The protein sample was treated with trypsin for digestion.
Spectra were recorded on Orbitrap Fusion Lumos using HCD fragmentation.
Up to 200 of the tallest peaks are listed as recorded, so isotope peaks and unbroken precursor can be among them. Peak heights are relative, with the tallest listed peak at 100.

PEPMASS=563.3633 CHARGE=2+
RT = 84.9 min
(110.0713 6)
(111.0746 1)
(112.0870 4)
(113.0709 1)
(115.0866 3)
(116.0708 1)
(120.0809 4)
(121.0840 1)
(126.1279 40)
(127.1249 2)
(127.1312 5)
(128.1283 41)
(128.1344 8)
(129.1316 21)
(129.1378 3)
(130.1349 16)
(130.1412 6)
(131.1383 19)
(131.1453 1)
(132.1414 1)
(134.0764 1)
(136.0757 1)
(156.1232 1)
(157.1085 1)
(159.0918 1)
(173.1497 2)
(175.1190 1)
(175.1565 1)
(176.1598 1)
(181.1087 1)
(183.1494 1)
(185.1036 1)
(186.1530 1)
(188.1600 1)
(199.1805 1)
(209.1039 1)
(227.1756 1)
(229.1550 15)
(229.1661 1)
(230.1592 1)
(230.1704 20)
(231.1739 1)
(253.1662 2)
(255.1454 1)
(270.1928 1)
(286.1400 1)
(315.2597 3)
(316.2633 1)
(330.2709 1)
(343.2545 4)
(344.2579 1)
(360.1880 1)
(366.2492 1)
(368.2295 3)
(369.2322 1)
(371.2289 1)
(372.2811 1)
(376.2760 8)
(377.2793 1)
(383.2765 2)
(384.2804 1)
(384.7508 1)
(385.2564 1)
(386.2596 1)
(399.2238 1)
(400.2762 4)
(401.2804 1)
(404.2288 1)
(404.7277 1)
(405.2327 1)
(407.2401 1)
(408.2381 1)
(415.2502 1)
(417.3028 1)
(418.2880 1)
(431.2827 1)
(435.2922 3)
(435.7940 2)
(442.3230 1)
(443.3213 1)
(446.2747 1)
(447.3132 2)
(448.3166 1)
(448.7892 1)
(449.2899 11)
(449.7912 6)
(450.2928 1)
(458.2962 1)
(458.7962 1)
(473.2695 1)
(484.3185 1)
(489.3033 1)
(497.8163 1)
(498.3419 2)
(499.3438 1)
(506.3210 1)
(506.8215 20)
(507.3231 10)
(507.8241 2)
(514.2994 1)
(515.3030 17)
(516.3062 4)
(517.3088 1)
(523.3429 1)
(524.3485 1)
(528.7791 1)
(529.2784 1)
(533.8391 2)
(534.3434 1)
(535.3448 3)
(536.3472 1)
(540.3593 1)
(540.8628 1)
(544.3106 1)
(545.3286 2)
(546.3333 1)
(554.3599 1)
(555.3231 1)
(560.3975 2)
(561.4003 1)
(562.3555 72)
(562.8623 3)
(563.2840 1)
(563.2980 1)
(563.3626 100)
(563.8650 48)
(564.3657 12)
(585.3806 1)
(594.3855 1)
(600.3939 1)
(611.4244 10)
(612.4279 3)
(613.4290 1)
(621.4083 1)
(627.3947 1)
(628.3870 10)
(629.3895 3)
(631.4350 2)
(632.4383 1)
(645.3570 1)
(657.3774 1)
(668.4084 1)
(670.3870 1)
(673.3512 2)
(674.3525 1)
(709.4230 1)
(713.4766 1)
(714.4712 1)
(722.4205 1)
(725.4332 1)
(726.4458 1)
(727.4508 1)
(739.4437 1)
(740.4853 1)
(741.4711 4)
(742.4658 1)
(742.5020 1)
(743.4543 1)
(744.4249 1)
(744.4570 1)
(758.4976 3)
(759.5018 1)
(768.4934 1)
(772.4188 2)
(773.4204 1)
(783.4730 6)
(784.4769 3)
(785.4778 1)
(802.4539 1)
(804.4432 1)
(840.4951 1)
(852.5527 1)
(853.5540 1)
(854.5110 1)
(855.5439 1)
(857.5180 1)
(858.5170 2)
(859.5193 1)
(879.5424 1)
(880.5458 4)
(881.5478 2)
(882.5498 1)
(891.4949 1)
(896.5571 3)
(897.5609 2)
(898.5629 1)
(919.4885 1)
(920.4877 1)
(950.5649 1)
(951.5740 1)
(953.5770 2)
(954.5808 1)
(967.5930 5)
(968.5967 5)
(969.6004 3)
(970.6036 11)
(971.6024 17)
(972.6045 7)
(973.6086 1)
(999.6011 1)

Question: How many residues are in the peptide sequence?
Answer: Number of residues: 8.

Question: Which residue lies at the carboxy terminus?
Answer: L/I = leucine or isoleucine.

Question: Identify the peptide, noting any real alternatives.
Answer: (tmt)-LGDILRPL [99%]

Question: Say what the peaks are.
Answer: y2 = 229.1550; y3 = 385.2564; y4 = 498.3419; y5 = 611.4244; y6 = 726.4458; y7 = 783.4730; b1 = 343.2545; b2 = 400.2762; b3 = 515.3030; b4 = 628.3870; b5 = 741.4711; b6++ = 449.2899; b7++ = 497.8163; y3-NH3 = 368.2295; y6-NH3 = 709.4230; b6-NH3 = 880.5458; b7-NH3++ = 489.3033; a1 = 315.2597; a2 = 372.2811; a4 = 600.3939; a5 = 713.4766; precursor-H2O++ = 554.3599; precursor++ = 563.3626; internal GDI = 286.1400; internal ILR = 383.2765; internal GDIL = 399.2238; imm(R-NH3) = 112.0870; intact tag = 230.1704; reporter = 126.1279; reporter = 127.1249; reporter = 127.1312; reporter = 128.1283; reporter = 128.1344; reporter = 129.1316; reporter = 129.1378; reporter = 130.1349; reporter = 130.1412; reporter = 131.1383; reporter = 131.1453; reporter 13C = 132.1414; y2 13C = 230.1592; intact tag 13C = 231.1739; a1 13C = 316.2633; b1 13C = 344.2579; y3-NH3 13C = 369.2322; internal ILR 13C = 384.2804; y3 13C = 386.2596; b2 13C = 401.2804; b6++ 13C = 449.7912; b6++ 13C2 = 450.2928; y4 13C = 499.3438; b3 13C = 516.3062; b3 13C2 = 517.3088; precursor++ 13C = 563.8650; precursor++ 13C2 = 564.3657; y5 13C = 612.4279; y5 13C2 = 613.4290; b4 13C = 629.3895; a5 13C = 714.4712; y6 13C = 727.4508; b5 13C = 742.4658; y7 13C = 784.4769; y7 13C2 = 785.4778; b6-NH3 13C = 881.5478; b6-NH3 13C2 = 882.5498

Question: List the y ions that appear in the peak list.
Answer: y2, y3, y4, y5, y6 and y7.

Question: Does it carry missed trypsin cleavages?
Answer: No missed cleavages.